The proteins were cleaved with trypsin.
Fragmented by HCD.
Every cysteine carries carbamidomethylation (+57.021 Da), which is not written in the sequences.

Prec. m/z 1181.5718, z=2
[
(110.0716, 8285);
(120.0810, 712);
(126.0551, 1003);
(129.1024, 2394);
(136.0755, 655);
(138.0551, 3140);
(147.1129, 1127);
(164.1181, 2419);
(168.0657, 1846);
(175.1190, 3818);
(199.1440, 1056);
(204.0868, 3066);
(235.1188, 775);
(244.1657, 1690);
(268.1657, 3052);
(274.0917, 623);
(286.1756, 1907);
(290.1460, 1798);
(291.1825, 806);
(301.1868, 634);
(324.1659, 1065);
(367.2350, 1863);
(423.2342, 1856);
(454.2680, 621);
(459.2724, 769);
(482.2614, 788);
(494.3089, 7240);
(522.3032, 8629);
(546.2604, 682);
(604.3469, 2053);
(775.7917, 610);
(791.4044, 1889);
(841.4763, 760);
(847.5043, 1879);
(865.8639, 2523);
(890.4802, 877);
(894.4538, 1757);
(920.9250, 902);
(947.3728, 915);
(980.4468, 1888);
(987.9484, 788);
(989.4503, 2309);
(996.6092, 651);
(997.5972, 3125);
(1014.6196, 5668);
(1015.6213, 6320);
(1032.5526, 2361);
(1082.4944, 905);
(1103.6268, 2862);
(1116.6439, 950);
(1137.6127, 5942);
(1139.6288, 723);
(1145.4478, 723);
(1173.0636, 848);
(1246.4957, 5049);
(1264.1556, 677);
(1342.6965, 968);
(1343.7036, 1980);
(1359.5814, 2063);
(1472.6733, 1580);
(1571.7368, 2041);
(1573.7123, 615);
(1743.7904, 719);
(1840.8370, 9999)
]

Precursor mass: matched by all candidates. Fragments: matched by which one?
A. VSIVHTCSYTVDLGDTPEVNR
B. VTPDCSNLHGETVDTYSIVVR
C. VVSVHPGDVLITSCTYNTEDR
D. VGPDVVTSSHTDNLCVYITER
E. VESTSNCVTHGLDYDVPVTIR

Best fit: C
Matched b and y ions by option: 2 for A, 1 for B, 18 for C, 1 for D and 1 for E.

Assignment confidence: 0.99
Interpreted peaks: 110.0716 -> imm H, 136.0755 -> imm Y, 175.1190 -> y1, 199.1440 -> b2, 235.1188 -> internal HP, 268.1657 -> b3-H2O, 286.1756 -> b3, 290.1460 -> y2, 324.1659 -> internal SVH, 367.2350 -> b4-H2O, 423.2342 -> internal VSVH, 482.2614 -> internal PGDVL, 494.3089 -> a5, 522.3032 -> b5, 791.4044 -> b8, 890.4802 -> b9, 920.9250 -> y16²⁺, 980.4468 -> y17-H2O²⁺, 989.4503 -> y17²⁺, 1082.4944 -> y19²⁺, 1116.6439 -> b11, 1145.4478 -> y9, 1173.0636 -> precursor-NH3²⁺, 1246.4957 -> y10, 1359.5814 -> y11, 1472.6733 -> y12, 1571.7368 -> y13, 1743.7904 -> y15, 1840.8370 -> y16